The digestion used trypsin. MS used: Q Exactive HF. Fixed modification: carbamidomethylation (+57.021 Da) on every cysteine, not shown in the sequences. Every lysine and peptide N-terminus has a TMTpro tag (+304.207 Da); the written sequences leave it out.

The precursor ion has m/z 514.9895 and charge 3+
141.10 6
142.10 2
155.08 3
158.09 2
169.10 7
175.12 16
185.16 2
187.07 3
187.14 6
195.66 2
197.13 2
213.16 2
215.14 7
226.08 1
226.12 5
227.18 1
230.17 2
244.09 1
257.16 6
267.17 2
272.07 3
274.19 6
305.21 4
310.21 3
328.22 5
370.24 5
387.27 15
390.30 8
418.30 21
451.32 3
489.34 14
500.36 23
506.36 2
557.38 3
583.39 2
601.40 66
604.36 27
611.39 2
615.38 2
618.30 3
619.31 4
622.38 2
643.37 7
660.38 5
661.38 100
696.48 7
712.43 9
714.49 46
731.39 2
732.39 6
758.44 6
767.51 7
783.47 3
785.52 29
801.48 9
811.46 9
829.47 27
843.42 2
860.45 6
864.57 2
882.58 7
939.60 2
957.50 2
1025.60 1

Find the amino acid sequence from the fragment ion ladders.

Given a precursor m/z of 514.9895 and a charge of 3+, the neutral mass equals 1541.947 Da.

The y-ion series, read from the C-terminus, with a start of 19.018 (water plus a proton):
y1 175.12: +156.10 = R
y2 274.19: +99.07 = V
y3 387.27: +113.08 = L/I
y4 500.36: +113.09 = L/I
y5 601.40: +101.04 = T
y6 714.49: +113.09 = L/I
y7 785.52: +71.03 = A
y8 882.58: +97.06 = P
y9 939.60: +57.02 = G
From the final y ion to the whole peptide (MH+): 603.35 = a gap that could be L/I + W, after taking off the terminal +304.21

b series, read from the N-terminus, beginning at a proton (1.007):
b1 418.30: +417.29 = L/I with the terminal +304.21
b2 489.34: +71.04 = A
b3 604.36: +115.02 = D
b4 661.38: +57.02 = G
b5 758.44: +97.06 = P
b6 829.47: +71.03 = A

This spectrum was matched to IADGPALTLLVR, which has a computed mass of 1541.947 Da. The masses do not tell L from I, so that choice is not read from the ladders.

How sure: secure
Fragment matches: 175.12: y1, 274.19: y2, 387.27: y3, 500.36: y4, 601.40: y5, 714.49: y6, 785.52: y7, 882.58: y8, 939.60: y9, 418.30: b1, 489.34: b2, 604.36: b3, 661.38: b4, 758.44: b5, 829.47: b6, 158.09: y1-NH3, 257.16: y2-NH3, 370.24: y3-NH3, 583.39: y5-H2O, 696.48: y6-H2O, 767.51: y7-H2O, 864.57: y8-H2O, 643.37: b4-H2O, 811.46: b6-H2O, 1025.60: b8-H2O, 390.30: a1, 801.48: a6, 141.10: internal PA-CO, 155.08: internal GP, 169.10: internal PA, 185.16: internal LV-CO, 187.07: internal AD, 187.14: internal LT-CO, 197.13: internal LT-H2O, 213.16: internal LV, 215.14: internal LT, 226.12: internal GPA, 227.18: internal LL, 244.09: internal ADG, 310.21: internal LTL-H2O, 328.22: internal LTL, 305.21: whole tag